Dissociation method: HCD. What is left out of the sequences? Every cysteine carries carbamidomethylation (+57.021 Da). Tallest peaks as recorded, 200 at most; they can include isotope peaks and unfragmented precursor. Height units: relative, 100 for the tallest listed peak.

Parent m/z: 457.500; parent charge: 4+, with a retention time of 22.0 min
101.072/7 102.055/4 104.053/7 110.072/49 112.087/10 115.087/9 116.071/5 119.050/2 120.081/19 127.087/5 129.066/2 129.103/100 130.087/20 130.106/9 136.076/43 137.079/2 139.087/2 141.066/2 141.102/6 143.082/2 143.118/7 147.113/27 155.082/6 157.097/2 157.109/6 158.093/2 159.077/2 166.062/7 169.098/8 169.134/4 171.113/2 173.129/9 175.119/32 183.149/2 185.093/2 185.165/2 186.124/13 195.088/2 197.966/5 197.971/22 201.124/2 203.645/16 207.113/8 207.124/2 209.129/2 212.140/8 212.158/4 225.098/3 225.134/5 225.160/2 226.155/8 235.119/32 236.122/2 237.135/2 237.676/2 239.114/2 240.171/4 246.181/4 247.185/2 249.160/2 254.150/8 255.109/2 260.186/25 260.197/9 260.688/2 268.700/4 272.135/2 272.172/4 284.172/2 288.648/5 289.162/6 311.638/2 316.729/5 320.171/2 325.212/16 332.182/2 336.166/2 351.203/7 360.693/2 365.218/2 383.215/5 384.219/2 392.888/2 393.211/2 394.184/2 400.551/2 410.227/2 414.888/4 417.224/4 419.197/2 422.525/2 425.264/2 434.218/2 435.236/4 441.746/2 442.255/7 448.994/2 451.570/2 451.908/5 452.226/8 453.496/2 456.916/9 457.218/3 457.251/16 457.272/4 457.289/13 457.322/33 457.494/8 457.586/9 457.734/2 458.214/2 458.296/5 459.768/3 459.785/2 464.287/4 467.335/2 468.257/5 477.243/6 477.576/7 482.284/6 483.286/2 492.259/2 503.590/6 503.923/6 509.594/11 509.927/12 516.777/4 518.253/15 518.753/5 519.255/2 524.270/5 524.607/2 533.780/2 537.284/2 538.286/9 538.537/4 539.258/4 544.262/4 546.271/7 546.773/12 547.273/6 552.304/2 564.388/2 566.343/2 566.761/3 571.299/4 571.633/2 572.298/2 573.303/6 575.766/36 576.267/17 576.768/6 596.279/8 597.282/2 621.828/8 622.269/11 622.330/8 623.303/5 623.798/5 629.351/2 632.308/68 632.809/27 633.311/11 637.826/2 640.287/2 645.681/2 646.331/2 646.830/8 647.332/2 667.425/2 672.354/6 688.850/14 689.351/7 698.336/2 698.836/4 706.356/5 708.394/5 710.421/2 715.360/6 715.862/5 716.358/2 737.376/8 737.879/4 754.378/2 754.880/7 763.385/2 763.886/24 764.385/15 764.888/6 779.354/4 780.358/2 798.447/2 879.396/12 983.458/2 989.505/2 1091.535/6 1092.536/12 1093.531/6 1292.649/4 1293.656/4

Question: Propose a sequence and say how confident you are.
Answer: KKPPLLDRPGEGSYNR
Match confidence: highly likely

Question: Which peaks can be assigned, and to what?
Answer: 175.119 y1 | 289.162 y2 | 452.226 y3 | 539.258 y4 | 596.279 y5 | 879.396 y8 | 518.253 y9^2 | 575.766 y10^2 | 632.308 y11^2 | 688.850 y12^2 | 737.376 y13^2 | 524.270 y14^3 | 129.103 b2^2 | 226.155 b4^2 | 564.388 b5 | 157.109 y1-H2O | 158.093 y1-NH3 | 272.135 y2-NH3 | 434.218 y3-H2O | 566.761 y10-H2O^2 | 623.303 y11-H2O^2 | 623.798 y11-NH3^2 | 240.171 b2-NH3 | 102.055 imm E | 112.087 imm R-NH3 | 136.076 imm Y | 137.079 imm Y iso1 | 518.753 y9^2 iso1 | 519.255 y9^2 iso2 | 524.607 y14^3 iso1 | 576.267 y10^2 iso1 | 576.768 y10^2 iso2 | 597.282 y5 iso1 | 632.809 y11^2 iso1 | 633.311 y11^2 iso2 | 689.351 y12^2 iso1 | 737.879 y13^2 iso1

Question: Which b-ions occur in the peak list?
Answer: b2, b4 and b5.